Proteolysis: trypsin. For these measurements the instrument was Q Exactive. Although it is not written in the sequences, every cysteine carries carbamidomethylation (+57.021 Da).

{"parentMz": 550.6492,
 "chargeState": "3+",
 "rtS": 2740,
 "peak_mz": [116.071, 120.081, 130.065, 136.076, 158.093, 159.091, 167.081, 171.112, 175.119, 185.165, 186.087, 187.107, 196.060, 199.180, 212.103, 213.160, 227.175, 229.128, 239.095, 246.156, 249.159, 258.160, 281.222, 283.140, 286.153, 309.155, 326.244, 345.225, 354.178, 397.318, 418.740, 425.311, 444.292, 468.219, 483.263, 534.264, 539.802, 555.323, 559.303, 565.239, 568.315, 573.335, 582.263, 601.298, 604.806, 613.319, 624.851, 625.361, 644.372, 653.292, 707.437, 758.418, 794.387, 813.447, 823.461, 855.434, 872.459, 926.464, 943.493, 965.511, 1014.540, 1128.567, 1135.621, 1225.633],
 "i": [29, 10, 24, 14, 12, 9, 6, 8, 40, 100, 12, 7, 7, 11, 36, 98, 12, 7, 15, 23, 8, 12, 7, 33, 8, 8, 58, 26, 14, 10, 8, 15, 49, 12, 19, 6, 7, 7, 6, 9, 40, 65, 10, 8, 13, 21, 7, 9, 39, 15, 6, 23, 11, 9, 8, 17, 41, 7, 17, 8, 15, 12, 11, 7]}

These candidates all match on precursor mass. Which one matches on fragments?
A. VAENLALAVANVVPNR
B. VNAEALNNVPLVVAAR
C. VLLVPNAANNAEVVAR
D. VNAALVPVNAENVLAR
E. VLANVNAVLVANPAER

(C)
Matched b and y ions stand at 2 for A, 3 for B, 16 for C, 2 for D and 2 for E.

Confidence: 99%
Peak annotations:
m/z 185.165: a2
m/z 213.160: b2
m/z 573.335: y5
m/z 326.244: b3
m/z 444.292: y4
m/z 872.459: y8
m/z 175.119: y1
m/z 644.372: y6
m/z 212.103: int PN
m/z 283.140: int PNA
m/z 345.225: y3
m/z 758.418: y7
m/z 246.156: y2
m/z 613.319: y12^2
m/z 943.493: y9
m/z 855.434: y8-17
m/z 1014.540: y10
m/z 425.311: b4
m/z 354.178: int PNAA
m/z 604.806: y12-17^2
m/z 227.175: int LL
m/z 158.093: y1-17
m/z 468.219: int PNAAN
m/z 186.087: int NA
m/z 1128.567: y11
m/z 199.180: int LL-28
m/z 397.318: a4
m/z 582.263: int PNAANN
m/z 171.112: int VA
m/z 555.323: y5-18
m/z 229.128: y2-17
m/z 926.464: y9-17
m/z 1225.633: y12